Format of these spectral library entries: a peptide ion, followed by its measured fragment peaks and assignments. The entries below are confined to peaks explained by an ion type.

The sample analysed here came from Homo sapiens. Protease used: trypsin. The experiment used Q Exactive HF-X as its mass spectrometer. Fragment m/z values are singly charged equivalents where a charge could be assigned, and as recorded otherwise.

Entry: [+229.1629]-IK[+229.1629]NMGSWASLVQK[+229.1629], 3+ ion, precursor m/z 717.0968
mz:101.07 ab:4.29 immonium Q; mz:159.09 ab:17.76 immonium W; mz:201.12 ab:4.90 int. SL; mz:230.17 ab:100.00 whole tag; mz:315.26 ab:6.77 a1; mz:343.26 ab:8.14 b1
mz:376.28 ab:38.87 y1; mz:407.78 ab:6.41 b3 2+; mz:487.31 ab:7.58 y2-NH3; mz:504.34 ab:37.11 y2; mz:603.40 ab:28.00 y3; mz:700.51 ab:7.88 b2
mz:786.56 ab:4.39 a3; mz:803.52 ab:17.95 y5; mz:874.56 ab:10.20 y6; mz:945.60 ab:9.33 b4; mz:1002.62 ab:19.63 b5; mz:1061.66 ab:27.21 a6
mz:1071.64 ab:5.71 b6-H2O; mz:1089.65 ab:51.50 b6; mz:1247.74 ab:42.66 a7; mz:1257.72 ab:5.49 b7-H2O; mz:1275.73 ab:30.89 b7; mz:1318.77 ab:4.96 a8
mz:1346.77 ab:34.82 b8; mz:1415.79 ab:28.11 b9-H2O; mz:1528.87 ab:5.39 b10-H2O; mz:1546.89 ab:5.89 b10
Confidence: confident